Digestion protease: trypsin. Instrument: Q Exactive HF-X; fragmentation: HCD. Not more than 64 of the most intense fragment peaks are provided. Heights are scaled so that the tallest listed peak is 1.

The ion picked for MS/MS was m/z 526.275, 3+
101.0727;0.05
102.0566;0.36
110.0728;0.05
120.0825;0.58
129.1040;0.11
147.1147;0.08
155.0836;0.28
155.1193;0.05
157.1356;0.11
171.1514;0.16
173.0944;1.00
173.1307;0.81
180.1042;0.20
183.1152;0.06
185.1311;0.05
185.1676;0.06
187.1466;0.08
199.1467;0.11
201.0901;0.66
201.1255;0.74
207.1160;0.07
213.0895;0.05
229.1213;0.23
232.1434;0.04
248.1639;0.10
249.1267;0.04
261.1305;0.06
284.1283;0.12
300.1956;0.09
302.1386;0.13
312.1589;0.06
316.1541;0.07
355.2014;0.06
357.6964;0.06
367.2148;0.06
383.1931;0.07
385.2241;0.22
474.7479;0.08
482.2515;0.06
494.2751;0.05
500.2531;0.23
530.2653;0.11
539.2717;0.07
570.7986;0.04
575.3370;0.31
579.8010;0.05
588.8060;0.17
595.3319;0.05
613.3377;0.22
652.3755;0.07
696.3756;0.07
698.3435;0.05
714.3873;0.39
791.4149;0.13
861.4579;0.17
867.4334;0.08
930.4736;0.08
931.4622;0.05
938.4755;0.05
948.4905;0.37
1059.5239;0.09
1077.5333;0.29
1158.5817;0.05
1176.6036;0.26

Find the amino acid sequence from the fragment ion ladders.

The precursor sits at m/z 526.275 with charge 3+, so the neutral mass is 1575.803 Da.

The y ions, taken from the C-terminus, build up from water plus a proton (19.018):
y1 147.1147: +128.0969 = K
y2 248.1639: +101.0492 = T
y3 385.2241: +137.0602 = H
y4 500.2531: +115.0290 = D
y5 613.3377: +113.0846 = L/I
y6 714.3873: +101.0496 = T
y7 861.4579: +147.0706 = F
y8 948.4905: +87.0326 = S
y9 1077.5333: +129.0428 = E
y10 1176.6036: +99.0703 = V
Delta mass, final y ion to intact peptide (MH+): 400.21 = a gap (residues unknown)

b series read N-terminus first; origin at a proton (1.007):
b2 201.0901: +200.0828 = a gap that could be A + E
b3 302.1386: +101.0485 = T

The complement of y 1176.6036 lies 99.08 from b 302.1386: V

Result: <gap 200.0828>TVVESFTLDHTK, incomplete where a mass is shown. Read L as L or I.

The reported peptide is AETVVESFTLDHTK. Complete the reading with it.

200.0828 = AE (calculated 200.080)
Its calculated mass is 1575.778 Da, and the precursor gives 1575.803.

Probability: 0.99
Ions assigned: 102.0566 is imm E, 110.0728 is imm H, 120.0825 is imm F, 129.1040 is y1-H2O, 147.1147 is y1, 171.1514 is int VV-CO, 173.0944 is a2, 173.1307 is int TV-CO, 183.1152 is int TV-H2O, 199.1467 is int VV, 201.0901 is b2, 201.1255 is int TV, 229.1213 is int VE, 248.1639 is y2, 249.1267 is int FT, 284.1283 is b3-H2O, 300.1956 is int TVV, 302.1386 is b3, 316.1541 is int VES, 357.6964 is y6++, 367.2148 is y3-H2O, 383.1931 is b4-H2O, 385.2241 is y3, 474.7479 is y8++, 500.2531 is y4, 530.2653 is y9-H2O++, 539.2717 is y9++, 579.8010 is y10-H2O++, 588.8060 is y10++, 595.3319 is y5-H2O, 613.3377 is y5, 696.3756 is y6-H2O, 698.3435 is b7-H2O, 714.3873 is y6, 861.4579 is y7, 930.4736 is y8-H2O, 931.4622 is y8-NH3, 948.4905 is y8, 1059.5239 is y9-H2O, 1077.5333 is y9, 1176.6036 is y10